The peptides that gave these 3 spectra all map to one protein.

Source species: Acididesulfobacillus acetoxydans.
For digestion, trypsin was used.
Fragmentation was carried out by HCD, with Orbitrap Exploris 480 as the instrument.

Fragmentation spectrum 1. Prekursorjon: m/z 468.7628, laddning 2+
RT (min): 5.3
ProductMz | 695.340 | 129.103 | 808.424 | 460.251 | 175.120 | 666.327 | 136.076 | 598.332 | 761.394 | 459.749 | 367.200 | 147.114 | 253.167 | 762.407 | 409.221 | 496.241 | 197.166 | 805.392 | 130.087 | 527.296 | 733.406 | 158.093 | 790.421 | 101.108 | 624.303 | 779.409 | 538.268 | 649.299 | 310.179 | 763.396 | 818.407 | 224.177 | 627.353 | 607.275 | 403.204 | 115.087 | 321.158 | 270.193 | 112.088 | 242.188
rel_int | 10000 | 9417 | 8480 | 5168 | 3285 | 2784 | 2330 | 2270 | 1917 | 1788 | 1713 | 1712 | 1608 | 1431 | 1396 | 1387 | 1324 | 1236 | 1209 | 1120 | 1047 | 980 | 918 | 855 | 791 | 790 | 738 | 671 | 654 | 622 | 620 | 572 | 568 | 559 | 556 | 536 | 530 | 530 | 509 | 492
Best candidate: KLAQEGYK
Match confidence: 99%
Ion assignments:
mz,ion
695.340,y6+
129.103,y1-H2O+
808.424,y7+
460.251,precursor-NH3++
136.076,imm(Y)
367.200,y3+
147.114,y1+
496.241,y4+
130.087,y1-NH3+
790.421,b7+
101.108,a1+
624.303,y5+
310.179,y2+
224.177,b2-H2O+
627.353,b6+
607.275,y5-NH3+
242.188,b2+

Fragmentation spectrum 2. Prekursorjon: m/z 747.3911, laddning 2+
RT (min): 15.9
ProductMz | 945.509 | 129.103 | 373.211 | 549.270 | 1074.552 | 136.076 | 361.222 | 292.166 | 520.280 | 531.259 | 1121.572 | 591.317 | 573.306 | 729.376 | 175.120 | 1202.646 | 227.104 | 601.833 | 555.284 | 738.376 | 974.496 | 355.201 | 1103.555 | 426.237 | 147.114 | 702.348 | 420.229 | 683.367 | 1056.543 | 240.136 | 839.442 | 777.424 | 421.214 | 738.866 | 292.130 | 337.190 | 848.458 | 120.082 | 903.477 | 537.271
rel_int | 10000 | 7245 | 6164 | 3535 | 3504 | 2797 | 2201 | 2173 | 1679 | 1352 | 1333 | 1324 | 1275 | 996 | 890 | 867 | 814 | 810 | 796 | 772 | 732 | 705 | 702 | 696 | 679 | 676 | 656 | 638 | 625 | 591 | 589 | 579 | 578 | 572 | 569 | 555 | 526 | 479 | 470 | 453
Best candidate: GAYKEPASVAFPEK
Match confidence: 99%
Ion assignments:
mz,ion
945.509,y9+
129.103,y1-H2O+
373.211,y3+
549.270,b5+
1074.552,y10+
136.076,imm(Y)
292.166,int. YK
520.280,y4+
531.259,b5-H2O+
1121.572,b11+
591.317,y5+
573.306,y5-H2O+
1202.646,y11+
227.104,int. EP
601.833,y11++
738.376,precursor-H2O++
974.496,b10+
355.201,y3-H2O+
1103.555,b11-H2O+
426.237,int. KEPA
147.114,y1+
420.229,b4+
683.367,y12++
1056.543,y10-H2O+
777.424,y7+
421.214,int. YKE
292.130,b3+
848.458,y8+
120.082,imm(F)

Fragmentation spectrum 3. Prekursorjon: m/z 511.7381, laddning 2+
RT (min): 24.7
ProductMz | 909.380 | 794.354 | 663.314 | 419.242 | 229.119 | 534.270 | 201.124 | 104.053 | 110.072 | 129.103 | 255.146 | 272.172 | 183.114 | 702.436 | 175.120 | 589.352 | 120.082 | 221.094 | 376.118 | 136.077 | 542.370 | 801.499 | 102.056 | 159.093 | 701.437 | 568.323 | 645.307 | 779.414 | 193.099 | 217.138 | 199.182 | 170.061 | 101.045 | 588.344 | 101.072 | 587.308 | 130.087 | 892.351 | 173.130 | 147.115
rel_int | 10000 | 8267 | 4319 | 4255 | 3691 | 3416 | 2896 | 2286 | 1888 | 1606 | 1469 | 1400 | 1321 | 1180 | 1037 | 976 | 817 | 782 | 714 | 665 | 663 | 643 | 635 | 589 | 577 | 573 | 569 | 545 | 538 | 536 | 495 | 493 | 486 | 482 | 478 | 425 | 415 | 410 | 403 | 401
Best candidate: IDMEDFPR
Match confidence: 99%
Ion assignments:
mz,ion
909.380,y7+
794.354,y6+
663.314,y5+
419.242,y3+
229.119,b2+
534.270,y4+
201.124,a2+
104.053,imm(M)
255.146,y2-NH3+
272.172,y2+
175.120,y1+
120.082,imm(F)
376.118,int. DME
102.056,imm(E)
645.307,y5-H2O+
892.351,y7-NH3+

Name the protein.
proline dehydrogenase (DEACI_1913, A0A8S0W7X8).

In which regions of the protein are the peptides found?
IDMEDFPR (130-137), GAYKEPASVAFPEK (182-195), KLAQEGYK (258-265).

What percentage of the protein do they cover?
They account for 30 of the protein's 301 residues (10%).